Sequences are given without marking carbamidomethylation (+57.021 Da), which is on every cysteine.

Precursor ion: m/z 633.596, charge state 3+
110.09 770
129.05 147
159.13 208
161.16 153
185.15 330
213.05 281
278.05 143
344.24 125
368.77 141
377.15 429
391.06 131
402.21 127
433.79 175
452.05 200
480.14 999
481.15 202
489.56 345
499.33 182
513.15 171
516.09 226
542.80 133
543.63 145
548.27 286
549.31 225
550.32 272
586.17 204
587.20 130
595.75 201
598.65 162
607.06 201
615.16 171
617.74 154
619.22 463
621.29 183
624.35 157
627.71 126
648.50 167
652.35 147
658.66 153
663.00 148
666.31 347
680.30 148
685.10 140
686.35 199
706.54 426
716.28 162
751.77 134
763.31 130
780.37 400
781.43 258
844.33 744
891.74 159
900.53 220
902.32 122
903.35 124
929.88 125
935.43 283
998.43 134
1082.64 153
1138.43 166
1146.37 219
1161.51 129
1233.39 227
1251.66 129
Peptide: RDAHWSEDSEADCHAL
ID confidence: secure
Lower-ranked matches: none close
Modified residues: only the fixed ones | Chemical formula: C77H111N25O30S | Backbone bonds with an ion: 8 of 15 | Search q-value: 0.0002 | Organism: Homo sapiens
Marked peaks: imm H (110.09); a1 (129.05); imm W (159.13); y2-H2O (185.15); b6^2 (377.15); y8^2 or a4 (452.05); b4 (480.14); b4 13C (481.15); b8^2 (499.33); b9^2 (542.80); b10^2 (607.06); y5 (615.16); precursor-H2O^3 (627.71); b5 (666.31); y6 (686.35); b13^2 (780.37); y8 (902.32); y10 (1146.37); y11 (1233.39)

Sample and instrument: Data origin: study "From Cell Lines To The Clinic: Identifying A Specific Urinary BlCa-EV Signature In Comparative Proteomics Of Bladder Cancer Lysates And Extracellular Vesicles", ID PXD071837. organism=Homo sapiens. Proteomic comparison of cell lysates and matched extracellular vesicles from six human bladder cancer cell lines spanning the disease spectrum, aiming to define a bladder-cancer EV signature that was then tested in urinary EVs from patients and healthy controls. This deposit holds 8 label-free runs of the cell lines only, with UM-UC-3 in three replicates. Proteins were subjected to digestion with trypsin. MS2 spectra: HCD, acquired on Orbitrap Eclipse. Expect fragment mass errors of up to 0.5 m/z.